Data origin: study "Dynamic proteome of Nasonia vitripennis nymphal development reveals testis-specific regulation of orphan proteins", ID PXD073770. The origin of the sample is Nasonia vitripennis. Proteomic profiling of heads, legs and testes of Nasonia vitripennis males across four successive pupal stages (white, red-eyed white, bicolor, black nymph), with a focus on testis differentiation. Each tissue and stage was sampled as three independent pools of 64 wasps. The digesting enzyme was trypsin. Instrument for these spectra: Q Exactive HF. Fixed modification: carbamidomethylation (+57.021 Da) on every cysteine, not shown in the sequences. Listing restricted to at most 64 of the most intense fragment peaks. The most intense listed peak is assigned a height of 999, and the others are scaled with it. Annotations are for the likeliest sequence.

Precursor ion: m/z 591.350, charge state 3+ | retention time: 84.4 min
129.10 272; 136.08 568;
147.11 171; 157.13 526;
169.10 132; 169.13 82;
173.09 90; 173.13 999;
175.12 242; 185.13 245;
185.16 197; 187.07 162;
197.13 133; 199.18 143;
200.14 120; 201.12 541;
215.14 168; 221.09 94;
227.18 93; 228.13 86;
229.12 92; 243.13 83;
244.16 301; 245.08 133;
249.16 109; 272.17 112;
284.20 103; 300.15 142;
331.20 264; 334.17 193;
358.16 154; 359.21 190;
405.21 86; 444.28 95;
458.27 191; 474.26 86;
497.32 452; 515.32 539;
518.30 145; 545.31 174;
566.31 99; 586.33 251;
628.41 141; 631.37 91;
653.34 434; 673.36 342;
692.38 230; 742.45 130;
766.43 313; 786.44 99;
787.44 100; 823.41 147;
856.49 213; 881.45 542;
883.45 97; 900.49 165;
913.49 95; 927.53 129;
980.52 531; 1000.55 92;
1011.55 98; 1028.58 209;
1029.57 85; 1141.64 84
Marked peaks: 147.11 y(1) +K, 244.16 y(2) +P, 331.20 y(3) +S, 444.28 y(4) +L, 515.32 y(5) +A, 628.41 y(6) +I, 742.45 y(7) +N, 856.49 y(8) +N, 927.53 y(9) +A, 1028.58 y(10) +T, 1141.64 y(11) +L, 185.13 b(2) +AL, 405.21 b(4) +YG, 518.30 b(5) +L, 631.37 b(6) +L, 129.10 y(1)-H2O, 249.16 y(5)-H2O²⁺, 1011.55 y(10)-NH3, 157.13 a(2), 284.20 internal-GLL, 334.17 internal-LYG, 136.08 immonium Y
Match: ALYGLLLTANNIALSPK (99%)
Mods: none | Elemental formula: C82H138N20O23 | Calculated mass: 1771.0244 Da | Protein match: ER membrane protein complex subunit 2 (100119539, A0A7M7G4M1) | Protein's organism: Nasonia vitripennis | Precursor neutral mass: 1771.028 Da | Residues whose order the peaks leave open: A1-L2, Y3-G4